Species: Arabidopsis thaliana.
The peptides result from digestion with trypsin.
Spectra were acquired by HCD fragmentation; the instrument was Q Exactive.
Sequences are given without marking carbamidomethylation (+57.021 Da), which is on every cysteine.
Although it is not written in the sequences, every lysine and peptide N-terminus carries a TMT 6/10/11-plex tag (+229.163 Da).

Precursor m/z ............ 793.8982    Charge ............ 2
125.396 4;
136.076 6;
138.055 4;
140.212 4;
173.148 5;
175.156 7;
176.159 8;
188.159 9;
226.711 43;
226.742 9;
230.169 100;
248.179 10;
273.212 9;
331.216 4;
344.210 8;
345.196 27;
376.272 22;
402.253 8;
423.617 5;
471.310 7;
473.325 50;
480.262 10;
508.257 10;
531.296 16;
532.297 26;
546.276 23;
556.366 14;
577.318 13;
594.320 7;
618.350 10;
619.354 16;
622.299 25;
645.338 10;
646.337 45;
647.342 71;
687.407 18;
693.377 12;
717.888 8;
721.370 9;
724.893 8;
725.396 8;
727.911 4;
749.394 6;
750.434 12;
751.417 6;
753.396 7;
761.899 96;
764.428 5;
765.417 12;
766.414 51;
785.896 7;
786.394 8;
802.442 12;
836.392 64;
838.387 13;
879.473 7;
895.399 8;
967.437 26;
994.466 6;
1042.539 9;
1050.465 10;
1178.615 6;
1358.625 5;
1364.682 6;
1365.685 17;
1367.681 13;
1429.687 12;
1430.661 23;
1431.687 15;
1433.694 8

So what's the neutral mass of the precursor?
Multiplying (m/z − 1.00728) by 2 gives a neutral mass of 1585.782 Da.

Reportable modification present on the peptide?
Yes, this peptide carries oxidation on M7.

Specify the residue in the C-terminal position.
Lysine, symbol K.

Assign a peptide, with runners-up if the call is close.
DYNVDMM[Oxidation]PK
How sure: probable, 95%

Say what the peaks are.
376.27 y1
473.33 y2
345.20 b1
508.26 b2
622.30 b3
721.37 b4
836.39 b5
967.44 b6
556.37 y3-CH4SO
687.41 y4-CH4SO
1178.62 y8-CH4SO
1050.47 b7-CH4SO
480.26 a2
693.38 a4
761.90 p-CH4SO++
136.08 imm Y
230.17 tag ion

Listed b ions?
b1, b2, b3, b4, b5 and b6.

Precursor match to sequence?
Calculated m/z 793.9016 implies an error of -4.3 ppm.